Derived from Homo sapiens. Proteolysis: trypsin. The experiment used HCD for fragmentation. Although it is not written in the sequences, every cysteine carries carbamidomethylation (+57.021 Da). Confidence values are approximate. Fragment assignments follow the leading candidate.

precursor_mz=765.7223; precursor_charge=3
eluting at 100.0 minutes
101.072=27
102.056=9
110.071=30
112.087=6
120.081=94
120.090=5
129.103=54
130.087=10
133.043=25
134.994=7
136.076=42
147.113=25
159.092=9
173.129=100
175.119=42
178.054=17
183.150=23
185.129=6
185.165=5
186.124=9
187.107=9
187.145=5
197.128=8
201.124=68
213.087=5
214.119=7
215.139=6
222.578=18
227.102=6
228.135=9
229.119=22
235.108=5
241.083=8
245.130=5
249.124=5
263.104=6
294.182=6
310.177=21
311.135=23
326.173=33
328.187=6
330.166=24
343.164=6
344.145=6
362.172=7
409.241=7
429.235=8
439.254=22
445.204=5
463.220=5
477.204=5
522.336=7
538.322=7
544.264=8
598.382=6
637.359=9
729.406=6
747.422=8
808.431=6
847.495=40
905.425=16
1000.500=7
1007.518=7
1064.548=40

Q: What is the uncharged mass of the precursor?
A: Evaluating 3 × (m/z − 1.00728) gives 2294.145 Da.

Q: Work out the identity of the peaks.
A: a2 = 173.129, imm F = 120.081, b2 = 201.124, y1-H2O = 129.103, imm Y = 136.076, y7 = 847.495, y9 = 1064.548, internal PID = 326.173, imm C(cam) = 133.043, y1 = 147.113, b3 = 330.166, internal VE = 229.119, internal PIDL = 439.254, y2 = 310.177, b8 = 905.425, y1-NH3 = 130.087, internal NV-CO = 186.124, internal IN = 228.135, y5 = 637.359, imm E = 102.056, b5 = 544.264, b4 = 429.235, internal NV = 214.119, internal PIDLV = 538.322, y4 = 522.336, internal VDF = 362.172, b9-H2O = 1000.500, y8 = 1007.518, y3 = 409.241, internal DF = 263.104, internal DIN = 343.164, internal VEV = 328.187, internal EVD = 344.145, internal DF-CO = 235.108

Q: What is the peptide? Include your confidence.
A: TVEVDFVDINVGCPIDLVYK (very high)

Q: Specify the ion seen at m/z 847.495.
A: m/z 847.495 corresponds to y7, i.e. the last 7 residues (PIDLVYK), charge 1+.